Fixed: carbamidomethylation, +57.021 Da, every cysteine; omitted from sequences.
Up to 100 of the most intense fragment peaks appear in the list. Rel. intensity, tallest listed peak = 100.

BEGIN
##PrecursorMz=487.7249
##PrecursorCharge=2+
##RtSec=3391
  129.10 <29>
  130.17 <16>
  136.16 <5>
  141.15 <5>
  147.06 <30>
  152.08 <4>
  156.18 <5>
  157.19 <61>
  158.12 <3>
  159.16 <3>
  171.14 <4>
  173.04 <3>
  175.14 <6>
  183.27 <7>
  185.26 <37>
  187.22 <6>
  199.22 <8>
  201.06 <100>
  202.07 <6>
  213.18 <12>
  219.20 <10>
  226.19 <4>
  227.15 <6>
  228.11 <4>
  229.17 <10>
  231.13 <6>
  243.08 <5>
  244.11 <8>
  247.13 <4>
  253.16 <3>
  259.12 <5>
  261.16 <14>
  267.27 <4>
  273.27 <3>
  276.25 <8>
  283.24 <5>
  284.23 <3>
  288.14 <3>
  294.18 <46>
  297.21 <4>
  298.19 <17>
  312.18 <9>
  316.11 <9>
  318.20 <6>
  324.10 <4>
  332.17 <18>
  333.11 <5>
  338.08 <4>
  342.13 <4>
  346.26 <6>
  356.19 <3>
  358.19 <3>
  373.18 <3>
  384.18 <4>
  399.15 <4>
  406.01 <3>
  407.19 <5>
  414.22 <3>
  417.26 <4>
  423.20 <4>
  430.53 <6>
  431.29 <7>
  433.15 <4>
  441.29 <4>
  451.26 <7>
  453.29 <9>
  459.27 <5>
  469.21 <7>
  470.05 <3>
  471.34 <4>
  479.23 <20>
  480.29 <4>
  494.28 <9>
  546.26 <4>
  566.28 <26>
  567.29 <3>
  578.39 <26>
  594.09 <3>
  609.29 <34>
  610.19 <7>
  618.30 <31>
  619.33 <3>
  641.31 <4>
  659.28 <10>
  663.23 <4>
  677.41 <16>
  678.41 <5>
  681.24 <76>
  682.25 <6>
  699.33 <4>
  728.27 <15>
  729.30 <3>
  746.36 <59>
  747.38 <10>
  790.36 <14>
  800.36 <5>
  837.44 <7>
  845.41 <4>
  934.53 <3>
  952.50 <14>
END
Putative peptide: [Acetyl]-SVHM[Oxidation]PAM[Oxidation]K
Probability: 0.80
Could also be: NNSLHDM[Oxidation]K - 0.05
Another sequence also explains some of the peaks.
Matched peaks, taking the likeliest candidate: 201.06 -> a2 | 681.24 -> b6 | 746.36 -> y6 | 294.18 -> y2 | 609.29 -> y5 | 147.06 -> y1 | 129.10 -> y1-18 | 229.17 -> b2 | 747.38 -> y6 M+1 | 276.25 -> y2-18 | 682.25 -> b6 M+1 | 663.23 -> b6-18 | 845.41 -> y7

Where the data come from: The sample originates from Homo sapiens. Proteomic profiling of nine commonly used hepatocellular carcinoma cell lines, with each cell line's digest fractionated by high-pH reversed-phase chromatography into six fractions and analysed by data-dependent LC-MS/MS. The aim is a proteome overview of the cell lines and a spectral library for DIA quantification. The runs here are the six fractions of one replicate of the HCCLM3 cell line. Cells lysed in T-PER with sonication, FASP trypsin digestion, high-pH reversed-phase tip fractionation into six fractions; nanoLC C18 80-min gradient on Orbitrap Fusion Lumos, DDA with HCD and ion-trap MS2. Sample details: run type: fraction series; strain: HCCLM3; material: cultured cells; health: hepatocellular carcinoma; medium: DMEM with 10% fetal bovine serum; extract: whole-cell lysate tryptic peptides, high-pH reversed-phase fractionated; fraction: 2. The proteins had been digested by trypsin. Fragment ions were generated by HCD. Fragment m/z values are accurate only to about 0.5.